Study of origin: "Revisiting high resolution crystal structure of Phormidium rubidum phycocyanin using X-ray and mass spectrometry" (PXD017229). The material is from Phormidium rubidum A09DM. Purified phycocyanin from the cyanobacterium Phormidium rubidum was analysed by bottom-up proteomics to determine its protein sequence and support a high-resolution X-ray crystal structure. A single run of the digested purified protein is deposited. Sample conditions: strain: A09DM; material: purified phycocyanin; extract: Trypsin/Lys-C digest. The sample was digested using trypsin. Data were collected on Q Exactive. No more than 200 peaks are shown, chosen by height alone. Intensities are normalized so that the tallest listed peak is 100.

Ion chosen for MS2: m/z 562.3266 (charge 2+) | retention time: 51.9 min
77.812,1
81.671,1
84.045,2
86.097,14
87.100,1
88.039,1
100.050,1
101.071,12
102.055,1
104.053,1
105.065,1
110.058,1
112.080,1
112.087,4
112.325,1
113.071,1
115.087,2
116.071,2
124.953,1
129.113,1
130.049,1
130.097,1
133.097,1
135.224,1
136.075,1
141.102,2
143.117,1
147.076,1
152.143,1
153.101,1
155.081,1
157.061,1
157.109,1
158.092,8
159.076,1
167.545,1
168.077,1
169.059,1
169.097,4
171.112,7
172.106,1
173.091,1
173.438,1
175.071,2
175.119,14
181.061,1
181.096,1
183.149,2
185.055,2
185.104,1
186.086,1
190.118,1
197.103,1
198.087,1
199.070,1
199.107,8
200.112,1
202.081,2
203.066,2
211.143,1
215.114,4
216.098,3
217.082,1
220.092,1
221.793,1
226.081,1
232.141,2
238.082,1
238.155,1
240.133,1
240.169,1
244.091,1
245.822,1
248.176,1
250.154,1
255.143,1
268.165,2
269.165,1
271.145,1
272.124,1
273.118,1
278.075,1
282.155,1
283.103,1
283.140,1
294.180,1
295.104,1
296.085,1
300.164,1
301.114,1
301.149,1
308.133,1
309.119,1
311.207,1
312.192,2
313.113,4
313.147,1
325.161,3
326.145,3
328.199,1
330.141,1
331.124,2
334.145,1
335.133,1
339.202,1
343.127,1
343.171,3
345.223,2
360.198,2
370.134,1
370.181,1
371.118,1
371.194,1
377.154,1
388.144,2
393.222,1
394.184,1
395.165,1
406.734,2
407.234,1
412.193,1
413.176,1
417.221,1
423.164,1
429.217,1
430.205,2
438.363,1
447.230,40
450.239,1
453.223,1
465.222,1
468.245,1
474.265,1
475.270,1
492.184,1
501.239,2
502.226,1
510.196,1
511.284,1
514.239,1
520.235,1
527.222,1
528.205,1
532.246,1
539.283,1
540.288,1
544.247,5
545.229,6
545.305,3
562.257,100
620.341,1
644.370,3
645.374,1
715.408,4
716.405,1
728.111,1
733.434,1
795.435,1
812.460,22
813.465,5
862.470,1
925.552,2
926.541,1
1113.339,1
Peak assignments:
y8 812.460
immonium L/I 86.097
y1 175.119
y1-NH3 158.092
b2 199.107
a2 171.112
y8 13C 813.465
immonium R-NH3 112.087
y7 715.408
y6 644.370
y5 545.305
y3 345.223
immonium E-H2O 84.045
internal PAV 268.165
y8^2 406.734
y9 925.552
b3 312.192
internal PAVAEA 539.283
y1-H2O 157.109
internal PAVA 339.202
internal PAVAE 468.245
internal AEA 272.124
immonium R 129.113
b3-H2O 294.180
y8-NH3 795.435
internal AVAE 371.194
y4 474.265
y6 13C 645.374
y7 13C 716.405
b2 13C 200.112
internal PAVAEA 13C 540.288
immonium E 102.055
y3-NH3 328.199
b2-H2O 181.096
immonium L/I 13C 87.100
y4 13C 475.270
y8^2 13C 407.234
internal PAV 13C 269.165
First choice: TPIPAVAEAVR
Certainty: high
PTMs: none
Bonds covered: 8 of 10
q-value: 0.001
From protein: Allophycocyanin (apcA, A0A078K1U6)
Location: 113-123
Neutral mass: 1122.639 Da
Residues the ladder does not order: T1-P2, A9-V10